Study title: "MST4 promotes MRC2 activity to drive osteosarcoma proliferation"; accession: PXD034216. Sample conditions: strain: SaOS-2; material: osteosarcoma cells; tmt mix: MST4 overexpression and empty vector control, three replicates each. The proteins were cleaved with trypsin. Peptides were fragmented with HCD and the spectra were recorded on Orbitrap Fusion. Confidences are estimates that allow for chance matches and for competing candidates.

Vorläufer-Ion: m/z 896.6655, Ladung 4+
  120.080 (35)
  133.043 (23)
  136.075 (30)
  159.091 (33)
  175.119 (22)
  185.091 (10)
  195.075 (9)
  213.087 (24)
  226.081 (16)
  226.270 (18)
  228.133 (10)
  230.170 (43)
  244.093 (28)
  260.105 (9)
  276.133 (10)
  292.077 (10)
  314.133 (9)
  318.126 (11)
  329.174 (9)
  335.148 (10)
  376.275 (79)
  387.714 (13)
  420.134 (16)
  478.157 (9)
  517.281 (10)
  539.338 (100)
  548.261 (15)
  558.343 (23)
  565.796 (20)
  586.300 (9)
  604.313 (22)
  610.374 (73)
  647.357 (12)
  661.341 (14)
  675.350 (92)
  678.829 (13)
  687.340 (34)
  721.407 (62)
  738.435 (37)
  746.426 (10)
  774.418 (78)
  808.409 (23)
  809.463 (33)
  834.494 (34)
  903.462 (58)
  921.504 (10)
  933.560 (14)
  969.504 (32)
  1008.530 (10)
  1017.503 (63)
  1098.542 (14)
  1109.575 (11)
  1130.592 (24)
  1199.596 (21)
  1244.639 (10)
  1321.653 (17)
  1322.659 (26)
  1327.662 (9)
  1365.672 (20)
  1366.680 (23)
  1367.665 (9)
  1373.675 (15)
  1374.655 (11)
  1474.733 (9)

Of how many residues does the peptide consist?
A total of 26 residues.

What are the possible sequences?
[TMT6plex]-EGTSAVENLNEMQC[Carbamidomethyl]MWFQTEC[Carbamidomethyl]AQAYK[TMT6plex] - 99%

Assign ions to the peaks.
120.080	imm(F)
133.043	imm(C(cam))
136.075	imm(Y)
159.091	imm(W)
226.081	internal EN-H2O
228.133	internal NL
230.170	tag ion
244.093	internal EN
260.105	internal MQ
276.133	internal FQ
292.077	internal C[Carbamidomethyl]M
318.126	internal MW
376.275	y1
420.134	internal MQC[Carbamidomethyl]
478.157	internal C[Carbamidomethyl]MW
517.281	b3
539.338	y2
586.300	b4-H2O
604.313	b4
610.374	y3
647.357	a5
675.350	b5
721.407	y4-NH3
738.435	y4
746.426	a6
774.418	b6
809.463	y5
903.462	b7
969.504	y6
1017.503	b8
1098.542	y7
1130.592	b9
1199.596	y8
1244.639	b10
1327.662	y9
1373.675	b11
1474.733	y10